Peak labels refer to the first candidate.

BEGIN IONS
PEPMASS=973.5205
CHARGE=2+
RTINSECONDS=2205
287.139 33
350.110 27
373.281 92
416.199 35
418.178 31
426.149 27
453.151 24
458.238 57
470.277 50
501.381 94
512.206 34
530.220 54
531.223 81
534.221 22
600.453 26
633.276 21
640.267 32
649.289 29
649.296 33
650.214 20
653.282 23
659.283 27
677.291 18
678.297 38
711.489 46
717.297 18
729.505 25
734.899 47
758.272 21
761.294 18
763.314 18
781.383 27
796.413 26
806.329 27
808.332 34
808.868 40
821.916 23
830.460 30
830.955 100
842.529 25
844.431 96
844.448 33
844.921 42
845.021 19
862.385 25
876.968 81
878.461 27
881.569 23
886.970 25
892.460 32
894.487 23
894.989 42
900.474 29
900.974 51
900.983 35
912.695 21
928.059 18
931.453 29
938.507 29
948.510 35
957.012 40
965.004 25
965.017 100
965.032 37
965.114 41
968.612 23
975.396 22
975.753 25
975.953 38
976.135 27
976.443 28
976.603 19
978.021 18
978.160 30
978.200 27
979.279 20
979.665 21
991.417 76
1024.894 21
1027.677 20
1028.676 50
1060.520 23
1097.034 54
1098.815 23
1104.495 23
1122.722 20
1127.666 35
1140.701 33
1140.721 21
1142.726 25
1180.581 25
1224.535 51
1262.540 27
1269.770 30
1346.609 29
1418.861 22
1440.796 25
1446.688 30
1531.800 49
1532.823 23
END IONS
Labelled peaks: y3 at 373.281; y4 at 501.381; y5 at 600.453; y7 at 842.529; y10 at 1140.701; y11 at 1269.770; y14(2+) at 830.460; y15(2+) at 894.487; b3 at 287.139; b5 at 530.220; b6 at 677.291; b7 at 806.329; b9 at 991.417; b10 at 1104.495; b12 at 1346.609; b16(2+) at 900.474; y6-NH3 at 711.489; b5-H2O at 512.206; b6-H2O at 659.283; a6 at 649.296; precursor-NH3(2+) at 965.004; y15(2+)+i at 894.989; b16(2+)+i at 900.974; b16(2+)+i at 900.983
ID: ASQQDFENALNQVKLLK (near certain)
Modifications: none | Formula: C85H140N24O28 | Theoretical neutral mass: 1945.0269 Da | Precursor mass error: -0.2 ppm | Explained intensity: 27% | Protein match: Enoyl-CoA delta isomerase 2 (Eci2, Q9WUR2) | Protein positions: 36-52 | Taxon: Mus musculus | Order not shown by the fragments: A1-S2, Q4-D5, N8-A9, N11-Q12

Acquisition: organism=Mus musculus. The sample: material: liver; extract: endogenous peptide extract. The peptides were analyzed without enzymatic digestion. The data come from timsTOF HT.